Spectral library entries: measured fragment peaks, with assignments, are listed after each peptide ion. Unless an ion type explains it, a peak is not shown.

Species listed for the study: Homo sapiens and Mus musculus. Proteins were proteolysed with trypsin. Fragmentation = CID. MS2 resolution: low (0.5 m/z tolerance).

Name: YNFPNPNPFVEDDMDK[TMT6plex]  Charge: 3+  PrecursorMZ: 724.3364
376.31 / 484 <y(1)>
425.04 / 264 <b(3)>
491.34 / 1000 <y(2)>
492.24 / 205 <y(2) iso1>
546.62 / 405 <b(9)++>
596.26 / 174 <b(10)++>
636.29 / 360 <b(5)>
653.85 / 266 <y(9)-H2O++>
660.61 / 237 <b(11)++>
662.79 / 774 <y(9)++>
737.41 / 141 <y(4)>
759.51 / 215 <y(11)-H2O++>
768.60 / 839 <y(11)++>
775.29 / 400 <b(13)++>
841.10 / 224 <b(14)++>
847.26 / 487 <b(7)>
848.38 / 302 <b(7) iso1>
852.34 / 293 <y(5)>
874.31 / 321 <y(13)++>
1190.63 / 219 <b(10)>
Reliability: very strong, 99%